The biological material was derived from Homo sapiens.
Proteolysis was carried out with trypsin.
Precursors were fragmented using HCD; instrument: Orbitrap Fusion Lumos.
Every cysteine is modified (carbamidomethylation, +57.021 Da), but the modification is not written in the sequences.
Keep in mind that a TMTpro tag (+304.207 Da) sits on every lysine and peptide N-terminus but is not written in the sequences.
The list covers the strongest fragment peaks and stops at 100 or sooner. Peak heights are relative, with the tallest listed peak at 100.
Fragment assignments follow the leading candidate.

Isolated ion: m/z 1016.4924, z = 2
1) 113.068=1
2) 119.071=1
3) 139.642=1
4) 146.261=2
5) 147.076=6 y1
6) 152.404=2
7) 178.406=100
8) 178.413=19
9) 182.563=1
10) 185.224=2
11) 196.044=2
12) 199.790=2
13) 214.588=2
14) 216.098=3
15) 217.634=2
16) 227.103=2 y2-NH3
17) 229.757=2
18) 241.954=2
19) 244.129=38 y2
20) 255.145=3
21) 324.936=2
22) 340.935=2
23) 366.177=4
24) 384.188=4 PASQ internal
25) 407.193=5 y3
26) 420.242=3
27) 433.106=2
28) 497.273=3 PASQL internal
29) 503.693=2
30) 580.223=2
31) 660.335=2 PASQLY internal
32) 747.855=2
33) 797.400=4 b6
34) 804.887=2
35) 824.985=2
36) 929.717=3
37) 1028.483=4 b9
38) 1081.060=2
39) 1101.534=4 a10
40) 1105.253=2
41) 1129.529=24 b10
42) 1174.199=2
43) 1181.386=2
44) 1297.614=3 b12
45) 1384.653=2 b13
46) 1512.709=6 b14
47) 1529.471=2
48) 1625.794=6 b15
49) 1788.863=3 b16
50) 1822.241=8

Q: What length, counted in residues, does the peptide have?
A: 18 amino acid residues.

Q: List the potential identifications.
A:
* SGSSSSSSGTPASQLYPQ, probability 0.99

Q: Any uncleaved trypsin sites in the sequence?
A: It has none.

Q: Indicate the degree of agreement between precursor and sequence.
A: m/z calculated: 1016.4931. Resulting error: -0.7 ppm.

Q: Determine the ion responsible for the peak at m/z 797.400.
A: The ion at m/z 797.400 is b6, corresponding to the first 6 residues (SGSSSS), charge 1+.

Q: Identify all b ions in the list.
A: b6, b9, b10, b12, b13, b14, b15 and b16.